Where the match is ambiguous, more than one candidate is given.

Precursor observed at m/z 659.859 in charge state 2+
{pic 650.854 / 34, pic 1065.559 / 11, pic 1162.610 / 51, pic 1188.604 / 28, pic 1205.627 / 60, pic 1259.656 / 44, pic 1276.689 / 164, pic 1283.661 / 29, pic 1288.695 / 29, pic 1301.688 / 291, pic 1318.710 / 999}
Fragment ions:
y8+	1065.559
y9+	1162.610
prec-H2O++	650.854
prec+	1318.710
Assignment: RPRSSHRYFL - tentative
Observed mass: 1317.703 Da

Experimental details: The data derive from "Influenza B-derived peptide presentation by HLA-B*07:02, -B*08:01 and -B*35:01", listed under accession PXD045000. Species of origin: Homo sapiens. The study identifies influenza B virus peptides presented by HLA-B*07:02, -B*08:01 and -B*35:01, using C1R B-lymphoblastoid cells transfected with each allele, infected with influenza B or left uninfected, and profiling HLA class I immunopeptidomes. This deposit holds the uninfected C1R.B*07:02 and C1R.B*35:01 samples, each split into 9 peptide fraction pools. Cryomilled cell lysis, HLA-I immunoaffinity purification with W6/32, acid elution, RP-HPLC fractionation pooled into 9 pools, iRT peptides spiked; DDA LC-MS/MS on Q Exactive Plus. Recorded for this sample: strain: C1R.B*07:02; material: B-lymphoblastoid cells; genotype: transfected with HLA-B*07:02; treatment: uninfected; extract: HLA class I peptides immunopurified with W6/32 antibody; fraction: pool 8. The peptides were analyzed without enzymatic digestion.